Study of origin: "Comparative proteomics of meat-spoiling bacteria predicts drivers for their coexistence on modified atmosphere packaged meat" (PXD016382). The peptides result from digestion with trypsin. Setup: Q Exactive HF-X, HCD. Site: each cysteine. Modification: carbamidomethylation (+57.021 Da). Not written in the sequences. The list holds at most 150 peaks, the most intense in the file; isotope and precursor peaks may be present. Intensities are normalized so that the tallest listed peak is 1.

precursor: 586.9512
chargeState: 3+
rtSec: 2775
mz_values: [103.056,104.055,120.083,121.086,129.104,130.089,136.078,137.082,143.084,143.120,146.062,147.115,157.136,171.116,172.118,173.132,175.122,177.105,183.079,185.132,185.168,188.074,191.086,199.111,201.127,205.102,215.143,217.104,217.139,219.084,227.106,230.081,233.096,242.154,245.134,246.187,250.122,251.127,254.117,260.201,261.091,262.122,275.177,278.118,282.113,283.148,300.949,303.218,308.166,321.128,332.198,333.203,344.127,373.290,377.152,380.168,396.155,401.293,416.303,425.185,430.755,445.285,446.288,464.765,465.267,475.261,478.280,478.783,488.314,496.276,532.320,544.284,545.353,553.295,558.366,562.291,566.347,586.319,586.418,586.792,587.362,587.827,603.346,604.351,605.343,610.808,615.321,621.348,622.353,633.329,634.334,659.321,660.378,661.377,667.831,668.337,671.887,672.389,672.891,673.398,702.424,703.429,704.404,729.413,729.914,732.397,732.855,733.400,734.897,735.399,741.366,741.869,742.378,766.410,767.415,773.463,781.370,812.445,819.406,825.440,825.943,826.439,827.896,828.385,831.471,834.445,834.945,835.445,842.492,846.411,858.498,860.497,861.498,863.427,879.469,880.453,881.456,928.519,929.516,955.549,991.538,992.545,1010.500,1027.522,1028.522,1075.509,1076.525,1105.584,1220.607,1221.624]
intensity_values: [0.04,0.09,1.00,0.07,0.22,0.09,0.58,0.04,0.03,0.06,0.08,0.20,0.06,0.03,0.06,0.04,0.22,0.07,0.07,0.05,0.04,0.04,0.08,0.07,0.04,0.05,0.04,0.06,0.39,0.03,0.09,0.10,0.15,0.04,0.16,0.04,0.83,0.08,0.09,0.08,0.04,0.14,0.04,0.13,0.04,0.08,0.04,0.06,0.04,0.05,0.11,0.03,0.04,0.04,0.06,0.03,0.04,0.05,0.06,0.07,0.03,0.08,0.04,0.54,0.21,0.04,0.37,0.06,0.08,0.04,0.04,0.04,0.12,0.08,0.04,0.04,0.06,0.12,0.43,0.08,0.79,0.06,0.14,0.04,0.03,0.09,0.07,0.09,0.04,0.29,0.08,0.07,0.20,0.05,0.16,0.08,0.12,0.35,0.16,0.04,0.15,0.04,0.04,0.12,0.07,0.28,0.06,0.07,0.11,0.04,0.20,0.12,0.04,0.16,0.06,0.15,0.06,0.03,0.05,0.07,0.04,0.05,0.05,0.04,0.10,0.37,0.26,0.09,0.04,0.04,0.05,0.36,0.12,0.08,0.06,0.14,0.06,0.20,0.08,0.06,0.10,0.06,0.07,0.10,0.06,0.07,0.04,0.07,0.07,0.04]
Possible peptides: {"NYFNDNMSLDEIKR": "99%"}
Modifications: none | Chemical formula: C75H115N21O26S | Mass error: +15.6 ppm | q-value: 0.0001 | Source protein: Global transcriptional regulator Spx (spxA, A0A1D2L8A5) | Species: Brochothrix thermosphacta | Precursor neutral mass: 1757.832 Da | Residues whose order the peaks leave open: N1-Y2
Peaks accounted for:
175.122 y1
303.218 y2
416.303 y3
545.353 y4
660.378 y5
773.463 y6
860.497 y7
430.755 y7²⁺
991.538 y8
496.276 y8²⁺
1105.584 y9
553.295 y9²⁺
1220.607 y10
610.808 y10²⁺
667.831 y11²⁺
741.366 y12²⁺
278.118 b2
425.185 b3
842.492 y7-H2O
544.284 y9-H2O²⁺
659.321 y11-NH3²⁺
732.855 y12-NH3²⁺
261.091 b2-NH3
250.122 a2
344.127 int. NDN
377.152 int. FND
104.055 Imm-M
120.083 Imm-F
136.078 Imm-Y
121.086 Imm-F+i
137.082 Imm-Y+i
251.127 a2+i
661.377 y5+i
668.337 y11²⁺+i
741.869 y12²⁺+i
861.498 y7+i
992.545 y8+i